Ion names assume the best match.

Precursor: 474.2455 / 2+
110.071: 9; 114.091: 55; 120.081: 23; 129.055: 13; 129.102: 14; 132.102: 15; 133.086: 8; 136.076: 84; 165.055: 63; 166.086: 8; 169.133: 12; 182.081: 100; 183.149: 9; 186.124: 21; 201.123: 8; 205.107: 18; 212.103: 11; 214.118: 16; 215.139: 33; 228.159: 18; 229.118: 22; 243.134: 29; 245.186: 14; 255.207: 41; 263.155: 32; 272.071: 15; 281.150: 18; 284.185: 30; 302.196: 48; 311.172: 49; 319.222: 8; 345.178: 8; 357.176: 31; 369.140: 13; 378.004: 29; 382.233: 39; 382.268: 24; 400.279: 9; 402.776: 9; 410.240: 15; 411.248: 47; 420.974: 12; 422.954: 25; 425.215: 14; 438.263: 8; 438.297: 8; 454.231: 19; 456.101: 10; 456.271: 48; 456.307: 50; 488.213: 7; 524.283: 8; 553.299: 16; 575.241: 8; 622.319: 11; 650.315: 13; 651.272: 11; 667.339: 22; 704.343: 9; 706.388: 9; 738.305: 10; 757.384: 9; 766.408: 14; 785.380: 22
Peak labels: 182.081 y1, 136.076 imm Y, 311.172 int. NPV, 215.139 a2, 357.176 b3, 243.134 b2, 667.339 b6, 454.231 b4, 281.150 y2, 553.299 b5, 410.240 int. PVNV, 425.215 int. NPVN, 766.408 b7, 650.315 b6-NH3
Best candidate: LENPVNVY
Confidence: 99%
Alternative assignments: none
Modified residues: none
Formula: C43H66N10O14
Matched intensity: 32%
Backbone bonds with an ion: 6 of 7
From protein: Protein transport protein Sec16A (SEC16A, O15027)
Organism: Homo sapiens
Observed mass: 946.476 Da

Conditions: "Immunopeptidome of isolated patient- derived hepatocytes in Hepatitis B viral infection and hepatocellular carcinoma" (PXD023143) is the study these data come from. Derived from Homo sapiens. Sample conditions: extract: HLA-I bound peptides (immunoprecipitation). These peptides were analyzed without prior protease digestion. Instrument = Orbitrap Fusion Lumos; fragmentation = HCD.